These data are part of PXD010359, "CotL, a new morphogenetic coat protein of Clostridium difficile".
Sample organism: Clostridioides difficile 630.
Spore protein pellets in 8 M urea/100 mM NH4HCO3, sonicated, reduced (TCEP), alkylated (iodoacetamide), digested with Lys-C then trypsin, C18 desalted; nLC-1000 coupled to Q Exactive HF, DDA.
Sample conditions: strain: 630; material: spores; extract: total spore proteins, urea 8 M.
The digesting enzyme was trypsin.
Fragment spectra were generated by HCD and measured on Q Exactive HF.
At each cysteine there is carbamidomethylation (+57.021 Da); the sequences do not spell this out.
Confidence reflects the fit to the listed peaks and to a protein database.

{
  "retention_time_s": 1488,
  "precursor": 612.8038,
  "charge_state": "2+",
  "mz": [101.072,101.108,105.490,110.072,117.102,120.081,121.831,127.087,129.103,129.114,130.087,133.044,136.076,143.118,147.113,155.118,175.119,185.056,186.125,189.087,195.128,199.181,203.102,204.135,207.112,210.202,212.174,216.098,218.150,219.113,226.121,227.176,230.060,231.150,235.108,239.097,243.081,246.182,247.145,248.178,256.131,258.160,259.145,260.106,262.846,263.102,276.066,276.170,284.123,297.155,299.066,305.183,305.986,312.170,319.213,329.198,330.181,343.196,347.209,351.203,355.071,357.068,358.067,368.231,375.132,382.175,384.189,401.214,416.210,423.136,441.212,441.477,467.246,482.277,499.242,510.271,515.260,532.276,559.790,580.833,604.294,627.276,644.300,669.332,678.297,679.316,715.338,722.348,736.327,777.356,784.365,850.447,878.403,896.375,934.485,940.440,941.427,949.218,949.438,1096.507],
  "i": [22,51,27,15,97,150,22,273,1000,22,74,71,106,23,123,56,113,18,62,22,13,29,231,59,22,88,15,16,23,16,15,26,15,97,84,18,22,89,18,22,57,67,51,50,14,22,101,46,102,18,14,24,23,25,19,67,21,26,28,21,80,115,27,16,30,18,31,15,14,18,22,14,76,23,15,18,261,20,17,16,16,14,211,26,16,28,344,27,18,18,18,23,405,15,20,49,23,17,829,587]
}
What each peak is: 175.119 [y1 +R], 401.214 [y3 +PE], 515.260 [y5 +GG], 644.300 [y6 +E], 715.338 [y7 +A], 878.403 [y8 +Y], 949.438 [y9 +A], 1096.507 [y10 +F], 276.170 [b2 +KF], 347.209 [b3 +A], 510.271 [b4 +Y], 384.189 [b7(2+) +AEG], 441.212 [y4-NH3], 627.276 [y6-NH3], 258.160 [b2-H2O], 259.145 [b2-NH3], 329.198 [b3-H2O], 330.181 [b3-NH3], 101.108 [a1], 248.178 [a2], 319.213 [a3], 482.277 [a4], 604.294 [p-NH3(2+)], 207.112 [internal AY-CO], 219.113 [internal FA], 235.108 [internal AY], 284.123 [internal GPE], 382.175 [internal FAY], 120.081 [F immonium], 129.114 [R immonium], 136.076 [Y immonium]
Peptide matches:
1. KFAYAEGGPER - 99%
Modifications: none | Bond coverage: 9 of 10 | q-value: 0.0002 | Protein match: CO-methylating acetyl-CoA synthase (CD630_07280, Q189S5) | Residues: 635-645 | Species: Clostridioides difficile | Precursor neutral mass: 1223.593 Da